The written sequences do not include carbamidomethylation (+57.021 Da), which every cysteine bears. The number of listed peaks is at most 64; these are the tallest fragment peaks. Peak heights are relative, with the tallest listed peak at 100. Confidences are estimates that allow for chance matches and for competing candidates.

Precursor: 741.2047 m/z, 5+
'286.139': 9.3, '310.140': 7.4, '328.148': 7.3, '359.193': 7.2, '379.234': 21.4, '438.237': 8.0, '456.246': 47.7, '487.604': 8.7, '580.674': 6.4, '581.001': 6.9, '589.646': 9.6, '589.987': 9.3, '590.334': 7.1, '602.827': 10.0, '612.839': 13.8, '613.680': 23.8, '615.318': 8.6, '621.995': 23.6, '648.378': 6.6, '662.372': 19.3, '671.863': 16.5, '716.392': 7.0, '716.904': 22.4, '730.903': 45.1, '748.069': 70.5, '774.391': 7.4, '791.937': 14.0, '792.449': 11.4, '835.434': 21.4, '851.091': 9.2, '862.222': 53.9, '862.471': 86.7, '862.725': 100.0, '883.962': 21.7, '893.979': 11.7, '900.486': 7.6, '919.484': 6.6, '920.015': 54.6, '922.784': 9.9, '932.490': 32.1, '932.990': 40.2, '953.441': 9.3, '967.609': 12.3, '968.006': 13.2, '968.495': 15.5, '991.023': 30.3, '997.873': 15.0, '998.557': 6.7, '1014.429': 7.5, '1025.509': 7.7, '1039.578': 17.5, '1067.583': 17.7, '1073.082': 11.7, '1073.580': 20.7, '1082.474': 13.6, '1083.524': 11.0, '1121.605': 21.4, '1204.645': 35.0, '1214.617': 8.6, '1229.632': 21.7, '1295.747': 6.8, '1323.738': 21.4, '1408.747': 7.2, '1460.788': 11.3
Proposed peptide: AGKPVTRASLENVHPPIAPPPTEIPERFIMPPDK 0.90
Calculated monoisotopic mass: 3700.9763 Da
Mass error: +2.9 ppm
Intensity explained: 52%
Backbone bonds with an ion: 13 of 33
Protein: E3 ubiquitin-protein ligase Hakai (CBLL1, Q75N03)
Observed mass: 3700.987 Da
Identified fragments:
internal-PPD 310.140
internal-PTE 328.148
y3 359.193
internal-PPIA 379.234
y4-H2O 438.237
y4 456.246
b14+++ 487.604
y15+++ 589.646
b12++ 612.839
b18+++ 613.680
y10++ 615.318
y16+++ 621.995
b13++ 662.372
y11++ 671.863
b14++ 730.903
y20+++ 748.069
y14++ 835.434
y15++ 883.962
b26+++ 900.486
b18++ 920.015
y16++ 932.490
y16++ 13C 932.990
y17++ 968.006
y19++ 1073.082
y19++ 13C 1073.580
y20++ 1121.605
y10 1229.632
a13 1295.747
b13 1323.738
y25-H2O++ 1408.747
b14 1460.788

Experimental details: Source species: Homo sapiens. Experimental condition: strain: U2OS; treatment: hydroxyurea; time: 24 h; extract: His10-SUMO-2 conjugate purification (denaturing). Proteolysis: trypsin. Peptide fragmentation: HCD.